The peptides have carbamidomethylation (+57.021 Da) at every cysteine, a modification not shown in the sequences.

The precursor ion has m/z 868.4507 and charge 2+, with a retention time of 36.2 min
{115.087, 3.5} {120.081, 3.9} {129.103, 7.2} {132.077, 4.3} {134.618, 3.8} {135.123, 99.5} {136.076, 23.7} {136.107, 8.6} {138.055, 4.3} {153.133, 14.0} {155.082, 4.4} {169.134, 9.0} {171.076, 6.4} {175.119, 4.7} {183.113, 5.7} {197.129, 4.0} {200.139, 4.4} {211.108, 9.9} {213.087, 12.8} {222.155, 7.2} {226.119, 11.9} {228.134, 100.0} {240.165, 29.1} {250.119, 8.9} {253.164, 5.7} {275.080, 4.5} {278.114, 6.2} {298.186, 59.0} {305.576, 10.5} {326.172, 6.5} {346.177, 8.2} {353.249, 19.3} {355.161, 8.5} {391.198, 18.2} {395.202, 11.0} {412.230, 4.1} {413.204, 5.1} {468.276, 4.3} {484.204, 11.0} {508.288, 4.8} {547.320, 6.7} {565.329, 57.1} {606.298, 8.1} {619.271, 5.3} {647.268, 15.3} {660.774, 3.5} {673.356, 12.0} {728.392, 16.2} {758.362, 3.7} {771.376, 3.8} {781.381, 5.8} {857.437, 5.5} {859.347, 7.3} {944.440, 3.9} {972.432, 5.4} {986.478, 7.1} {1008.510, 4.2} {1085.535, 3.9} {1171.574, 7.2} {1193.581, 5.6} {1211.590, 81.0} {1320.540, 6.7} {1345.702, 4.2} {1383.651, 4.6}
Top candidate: LNYK[Label:13C(6)]PQEEYPDLSK[Label:13C(6)], confident
PTMs: a heavy SILAC label on K4 and a heavy SILAC label on K14
Formula: C66[13C]12H118N18O26
Theoretical neutral mass: 1734.8867 Da
Error: +0.1 ppm
Protein: Creatine kinase M-type (Ckm, P07310)
Residues: 12-25
Organism: Mus musculus
Marked peaks: 135.123 (y1-18); 136.076 (imm. Y); 136.107 (y1-17); 153.133 (y1); 200.139 (a2); 211.108 (b2-17); 213.087 (PD internal); 222.155 (y2-18); 226.119 (PQ internal); 228.134 (b2); 240.165 (y2); 250.119 (NY-28 internal); 278.114 (NY internal); 298.186 (YK[Label:13C(6)] internal); 326.172 (PDL internal); 353.249 (y3); 355.161 (PQE internal); 391.198 (b3); 412.230 (NYK[Label:13C(6)] internal); 413.204 (PDLS internal); 468.276 (y4); 484.204 (PQEE internal); 508.288 (b4-17); 547.320 (y5-18); 565.329 (y5); 606.298 (y10^2); 647.268 (PQEEY internal); 673.356 (y11^2); 728.392 (y6); 857.437 (y7); 986.478 (y8); 1008.510 (b8); 1171.574 (b9); 1193.581 (y10-18); 1211.590 (y10); 1345.702 (y11); 1383.651 (b11)

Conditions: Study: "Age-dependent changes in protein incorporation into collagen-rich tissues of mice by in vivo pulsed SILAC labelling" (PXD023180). Sample: Mus musculus. Protein cleavage by trypsin. Fragmentation type: HCD.